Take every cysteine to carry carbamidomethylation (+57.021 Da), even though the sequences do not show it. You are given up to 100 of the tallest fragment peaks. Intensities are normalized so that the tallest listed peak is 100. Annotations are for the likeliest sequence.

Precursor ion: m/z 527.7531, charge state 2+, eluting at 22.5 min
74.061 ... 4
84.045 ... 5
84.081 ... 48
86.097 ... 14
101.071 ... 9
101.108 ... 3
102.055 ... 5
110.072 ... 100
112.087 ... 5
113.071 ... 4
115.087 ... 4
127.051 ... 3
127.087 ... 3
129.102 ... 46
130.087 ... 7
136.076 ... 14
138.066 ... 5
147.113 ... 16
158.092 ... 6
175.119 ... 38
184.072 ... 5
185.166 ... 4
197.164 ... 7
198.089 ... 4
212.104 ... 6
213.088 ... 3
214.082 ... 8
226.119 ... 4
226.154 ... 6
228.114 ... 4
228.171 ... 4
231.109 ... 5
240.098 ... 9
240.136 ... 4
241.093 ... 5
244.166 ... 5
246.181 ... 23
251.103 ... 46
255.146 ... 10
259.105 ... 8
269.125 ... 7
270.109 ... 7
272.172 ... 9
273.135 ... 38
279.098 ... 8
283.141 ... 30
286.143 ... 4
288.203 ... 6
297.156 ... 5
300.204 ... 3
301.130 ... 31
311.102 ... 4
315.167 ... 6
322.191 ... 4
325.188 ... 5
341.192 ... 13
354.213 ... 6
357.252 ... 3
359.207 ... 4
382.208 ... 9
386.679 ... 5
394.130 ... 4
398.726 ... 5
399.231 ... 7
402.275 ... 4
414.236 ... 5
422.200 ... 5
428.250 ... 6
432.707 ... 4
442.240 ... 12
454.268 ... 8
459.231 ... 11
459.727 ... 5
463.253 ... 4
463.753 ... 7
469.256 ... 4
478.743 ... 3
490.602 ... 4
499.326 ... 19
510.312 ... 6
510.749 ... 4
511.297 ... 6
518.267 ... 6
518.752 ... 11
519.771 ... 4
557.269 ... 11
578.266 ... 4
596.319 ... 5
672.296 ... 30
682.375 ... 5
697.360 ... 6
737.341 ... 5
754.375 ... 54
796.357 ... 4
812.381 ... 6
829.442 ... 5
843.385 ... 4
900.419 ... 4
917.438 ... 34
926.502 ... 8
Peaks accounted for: 175.119 y_1; 322.191 y_2; 697.360 y_5; 754.375 y_6; 917.438 y_7; 301.130 b_2; 158.092 y_1-NH3; 900.419 y_7-NH3; 273.135 a_2; 518.752 parent-H2O^2+; 74.061 T immonium; 110.072 H immonium; 112.087 R-NH3 immonium; 136.076 Y immonium
Peptide matches:
* HYGTHHFR: 95%
Calculated mass: 1053.4893 Da
Share of listed intensity explained: 33%
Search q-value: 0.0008
Precursor neutral mass: 1053.492 Da

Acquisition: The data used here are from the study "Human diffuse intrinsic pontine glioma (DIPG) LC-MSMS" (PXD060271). Taxon: Homo sapiens. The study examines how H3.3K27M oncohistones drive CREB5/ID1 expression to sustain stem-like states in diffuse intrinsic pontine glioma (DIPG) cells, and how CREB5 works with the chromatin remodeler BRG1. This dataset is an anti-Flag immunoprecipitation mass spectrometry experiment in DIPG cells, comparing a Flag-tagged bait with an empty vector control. Recorded for this sample: material: cells; extract: anti-Flag immunoprecipitation. The digest was prepared with trypsin. Instrument and fragmentation method: Q Exactive HF, HCD.